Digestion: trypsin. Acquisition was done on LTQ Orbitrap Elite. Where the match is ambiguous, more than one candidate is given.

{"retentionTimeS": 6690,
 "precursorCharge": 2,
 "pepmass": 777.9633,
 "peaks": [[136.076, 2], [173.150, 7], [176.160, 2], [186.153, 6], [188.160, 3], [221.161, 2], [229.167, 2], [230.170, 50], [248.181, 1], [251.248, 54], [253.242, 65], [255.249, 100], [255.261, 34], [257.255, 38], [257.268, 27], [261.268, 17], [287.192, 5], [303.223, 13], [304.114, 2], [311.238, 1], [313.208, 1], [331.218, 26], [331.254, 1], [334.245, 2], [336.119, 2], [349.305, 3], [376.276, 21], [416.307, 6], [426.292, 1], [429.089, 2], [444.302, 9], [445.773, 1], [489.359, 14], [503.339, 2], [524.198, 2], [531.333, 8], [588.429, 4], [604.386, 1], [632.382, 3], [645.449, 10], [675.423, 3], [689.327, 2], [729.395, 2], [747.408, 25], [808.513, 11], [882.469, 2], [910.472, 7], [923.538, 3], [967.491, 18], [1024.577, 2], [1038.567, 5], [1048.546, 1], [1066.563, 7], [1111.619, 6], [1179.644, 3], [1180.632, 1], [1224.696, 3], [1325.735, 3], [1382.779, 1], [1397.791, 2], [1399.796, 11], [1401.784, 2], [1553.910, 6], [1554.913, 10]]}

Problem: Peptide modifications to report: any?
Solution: Yes. The peptide carries the following: a TMT 6/10/11-plex tag on the N-terminus and a TMT 6/10/11-plex tag on K10.

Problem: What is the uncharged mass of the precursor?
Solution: 1553.912 Da, i.e. (m/z − 1.00728) × 2.

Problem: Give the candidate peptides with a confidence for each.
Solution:
1. [TMT6plex]-TISTDYGVLK[TMT6plex], high, 99%

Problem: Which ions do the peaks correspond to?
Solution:
  376.276 y1
  489.359 y2
  588.429 y3
  645.449 y4
  808.513 y5
  923.538 y6
  1111.619 y8
  1224.696 y9
  331.218 b1
  444.302 b2
  531.333 b3
  632.382 b4
  747.408 b5
  910.472 b6
  967.491 b7
  1066.563 b8
  1179.644 b9
  426.292 b2-H2O
  729.395 b5-H2O
  1048.546 b8-H2O
  303.223 a1
  416.307 a2
  503.339 a3
  604.386 a4
  1038.567 a8
  1554.913 prec
  304.114 int. STD
  336.119 int. DYG
  136.076 Imm-Y
  230.170 intact tag

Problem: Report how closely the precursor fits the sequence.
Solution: The error is +3.2 ppm relative to the theoretical m/z of 777.9608.

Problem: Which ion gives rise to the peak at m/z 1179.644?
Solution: The ion observed at m/z 1179.644 is b9. It represents the first 9 residues (TISTDYGVL), charge 1+.